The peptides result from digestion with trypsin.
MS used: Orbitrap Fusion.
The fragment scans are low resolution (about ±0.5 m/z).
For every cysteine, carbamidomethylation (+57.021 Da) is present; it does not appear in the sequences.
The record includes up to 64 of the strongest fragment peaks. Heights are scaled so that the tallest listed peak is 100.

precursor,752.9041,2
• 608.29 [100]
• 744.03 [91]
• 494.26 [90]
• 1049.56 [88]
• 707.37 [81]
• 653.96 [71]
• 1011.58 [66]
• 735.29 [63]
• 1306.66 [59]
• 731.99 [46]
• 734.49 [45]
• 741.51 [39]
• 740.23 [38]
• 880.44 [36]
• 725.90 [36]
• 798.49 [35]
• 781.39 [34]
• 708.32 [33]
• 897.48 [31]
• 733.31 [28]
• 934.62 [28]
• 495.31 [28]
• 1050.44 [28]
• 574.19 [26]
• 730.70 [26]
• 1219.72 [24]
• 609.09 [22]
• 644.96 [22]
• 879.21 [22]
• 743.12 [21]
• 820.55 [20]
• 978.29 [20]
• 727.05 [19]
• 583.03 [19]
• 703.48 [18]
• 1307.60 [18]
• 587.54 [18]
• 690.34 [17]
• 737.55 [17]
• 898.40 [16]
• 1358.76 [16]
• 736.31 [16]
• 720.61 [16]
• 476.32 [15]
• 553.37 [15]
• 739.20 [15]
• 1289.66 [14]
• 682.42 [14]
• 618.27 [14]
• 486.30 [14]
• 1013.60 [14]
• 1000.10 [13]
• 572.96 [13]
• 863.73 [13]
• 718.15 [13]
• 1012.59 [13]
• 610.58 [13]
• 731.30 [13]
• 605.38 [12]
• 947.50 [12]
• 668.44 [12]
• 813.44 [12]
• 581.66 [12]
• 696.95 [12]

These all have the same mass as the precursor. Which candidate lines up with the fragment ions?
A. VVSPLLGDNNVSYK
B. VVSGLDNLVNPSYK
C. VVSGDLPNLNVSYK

B; VVSGLDNLVNPSYK. Matching the b and y ions to the spectrum gives 8 for A, 16 for B and 9 for C.

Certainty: 99%
Fragment ions: y4 (494.26); y4 iso1 (495.31); b6-H2O (553.37); y5 (608.29); y11^2+ (610.58); y12^2+ (653.96); y6-NH3 (690.34); y13^2+ (703.48); y6 (707.37); y6 iso1 (708.32); parent-H2O^2+ (744.03); b8-NH3 (781.39); b8 (798.49); y7 (820.55); b9-NH3 (880.44); b9 (897.48); b9 iso1 (898.40); y8 (934.62); b10 (1011.58); b10 iso1 (1012.59); y9 (1049.56); y9 iso1 (1050.44); y11 (1219.72); y12-NH3 (1289.66); y12 (1306.66); y12 iso1 (1307.60); b13 (1358.76)